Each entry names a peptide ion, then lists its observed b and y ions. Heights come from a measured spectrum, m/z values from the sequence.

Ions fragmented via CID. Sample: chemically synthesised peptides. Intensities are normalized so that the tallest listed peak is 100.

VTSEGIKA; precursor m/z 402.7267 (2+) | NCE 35
201.123 37 b2
218.150 11 y2
288.155 1 b3
302.669 6 y6^2
331.234 3 y3
353.193 25 y7^2
358.203 12 b7^2
388.255 13 y4
417.198 3 b4
474.219 1 b5
517.298 6 y5
587.304 18 b6
604.330 100 y6
705.378 20 y7
715.398 6 b7

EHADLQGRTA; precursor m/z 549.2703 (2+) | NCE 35
267.109 25 b2
338.146 15 b3
404.225 40 y4
453.173 10 b4
454.223 10 b8^2
484.749 30 y9^2
504.746 10 b9^2
532.284 100 y5
566.257 30 b5
645.368 20 y6
694.315 10 b6
760.395 35 y7
831.432 60 y8

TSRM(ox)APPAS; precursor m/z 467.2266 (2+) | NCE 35
274.140 5 y3
330.660 4 b6^2
371.193 37 y4
379.187 15 b7^2
414.705 100 b8^2
416.703 3 y8^2
442.230 2 y5
563.261 36 b5
589.265 1 y6
660.313 10 b6
745.366 2 y7
828.403 2 b8

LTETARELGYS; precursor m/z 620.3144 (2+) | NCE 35
215.139 7 b2
269.113 19 y2
326.135 17 y3
344.182 2 b3
439.219 6 y4
445.229 7 b4
448.727 1 y8^2
457.751 3 b8^2
486.261 4 b9^2
513.249 9 y9^2
516.266 6 b5
563.772 7 y10^2
568.261 100 y5
672.367 11 b6
724.362 17 y6
795.400 15 y7
801.410 14 b7
896.447 20 y8
914.494 80 b8
971.516 47 b9
1025.490 25 y9
1126.537 2 y10
1134.579 4 b10

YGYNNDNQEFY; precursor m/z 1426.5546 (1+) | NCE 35
458.192 3 y3
498.198 3 b4
586.251 8 y4
612.241 11 b5
700.294 6 y5
727.268 34 b6
815.321 3 y6
841.311 16 b7
929.364 13 y7
969.370 29 b8
1043.406 16 y8
1098.412 63 b9
1206.470 23 y9
1245.481 100 b10
1263.491 6 y10

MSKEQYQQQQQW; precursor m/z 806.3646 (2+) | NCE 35
333.156 21 y2
347.175 6 b3
384.173 3 b6^2
461.214 6 y3
476.217 14 b4
512.232 2 b8^2
576.261 2 b9^2
589.273 15 y4
604.276 43 b5
640.290 13 b10^2
697.328 14 y10^2
704.320 100 b11^2
717.331 35 y5
740.844 8 y11^2
767.339 84 b6
845.390 25 y6
895.398 68 b7
1008.453 36 y7
1023.456 59 b8
1136.512 8 y8
1151.515 32 b9
1265.555 5 y9
1279.574 44 b10
1407.632 3 b11

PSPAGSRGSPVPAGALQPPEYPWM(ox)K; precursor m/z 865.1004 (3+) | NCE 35
410.203 2 b5
483.723 1 y7^2
497.235 1 b6
532.250 23 y8^2
577.280 8 y4
581.304 1 b13^2
596.279 2 y9^2
609.815 4 b14^2
645.333 13 b15^2
653.337 1 b7
688.339 3 y11^2
701.875 10 b16^2
710.358 4 b8
740.344 4 y5
752.369 5 y13^2
765.905 100 b17^2
797.390 2 b9
800.895 12 y14^2
814.431 5 b18^2
898.956 1 y16^2
927.479 5 b20^2
966.439 5 y7
993.511 17 b11
1009.010 13 b21^2
1063.492 67 y8
1121.060 1 y21^2
1161.601 2 b13
1191.550 6 y9
1205.105 6 y23^2
1218.623 2 b14
1224.094 2 b24^2
1289.660 2 b15
1304.634 2 y10
1402.744 3 b16
1530.802 7 b17

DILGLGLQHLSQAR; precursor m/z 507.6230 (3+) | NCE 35
229.118 11 b2
342.202 4 b3
356.198 2 y6^2
399.224 3 b4
420.228 2 y7^2
461.247 3 y4
476.770 3 y8^2
512.308 3 b5
561.823 8 y10^2
574.331 2 y5
590.333 58 y11^2
638.356 1 b12^2
646.875 100 y12^2
711.390 2 y6

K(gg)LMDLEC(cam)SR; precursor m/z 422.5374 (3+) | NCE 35
175.119 46 y1
211.594 34 y3^2
244.138 8 b3^2
262.151 44 y2
276.116 37 y4^2
301.652 8 b4^2
332.658 22 y5^2
356.229 35 b2
358.194 83 b5^2
390.171 36 y6^2
422.182 1 y3
422.715 1 b6^2
455.691 41 y7^2
487.270 28 b3
502.731 42 b7^2
512.234 49 y8^2
546.247 6 b8^2
551.224 100 y4
602.297 74 b4
664.308 4 y5
715.381 55 b5
779.335 5 y6
844.423 11 b6

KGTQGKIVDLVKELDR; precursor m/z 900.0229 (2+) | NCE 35
290.146 1 y2
403.230 10 y3
415.230 3 b4
472.251 3 b5
532.273 11 y4
543.811 2 y9^2
570.343 1 b11^2
600.346 22 b6
634.390 1 b12^2
660.367 22 y5
664.401 2 y11^2
692.912 4 y12^2
698.912 5 b13^2
713.430 13 b7
755.454 4 b14^2
756.941 3 y13^2
759.436 18 y6
807.465 16 y14^2
812.499 20 b8
835.975 72 y15^2
872.520 100 y7
927.526 50 b9
987.547 42 y8
1040.610 9 b10
1086.615 73 y9
1139.678 20 b11
1199.699 66 y10
1267.773 9 b12
1327.794 15 y11
1384.816 29 y12
1396.816 7 b13
1509.900 3 b14
1512.874 4 y13
1613.922 1 y14
1624.927 46 b15
1670.944 2 y15

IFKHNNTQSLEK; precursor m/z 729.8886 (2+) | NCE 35
261.160 4 b2
276.155 7 y2
389.239 8 y3
428.227 1 b7^2
476.271 9 y4
526.314 5 b4
535.773 39 b9^2
592.315 5 b10^2
599.812 57 y10^2
604.330 4 y5
640.357 8 b5
656.836 34 b11^2
673.347 24 y11^2
705.378 7 y6
754.399 5 b6
819.421 14 y7
855.447 3 b7
933.464 39 y8
983.506 8 b8
1070.522 100 y9
1183.622 10 b10
1198.617 7 y10
1312.664 7 b11

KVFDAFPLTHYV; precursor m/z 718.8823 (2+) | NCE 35
281.150 4 y2
375.239 3 b3
403.216 3 b7^2
418.208 6 y3
438.734 1 y7^2
474.253 3 y8^2
490.266 16 b4
519.256 6 y4
531.766 4 y9^2
561.303 6 b5
578.811 24 b10^2
605.301 14 y10^2
632.340 16 y5
654.835 7 y11^2
660.343 100 b11^2
708.372 17 b6
729.393 19 y6
805.424 3 b7
876.461 11 y7
918.508 10 b8
947.499 13 y8
1019.556 13 b9
1062.526 4 y9
1156.615 9 b10
1209.594 13 y10
1308.662 7 y11

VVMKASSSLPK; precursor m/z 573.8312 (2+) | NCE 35
199.144 13 b2
244.166 30 y2
330.185 4 b3
357.250 4 y3
409.243 17 y8^2
444.282 5 y4
452.252 6 b9^2
458.280 8 b4
474.763 100 y9^2
500.778 5 b10^2
524.297 29 y10^2
529.317 17 b5
531.314 10 y5
616.349 5 b6
618.346 31 y6
689.383 83 y7
703.381 3 b7
790.413 4 b8
817.478 34 y8
903.497 29 b9
948.518 45 y9
1000.550 3 b10
1047.587 1 y10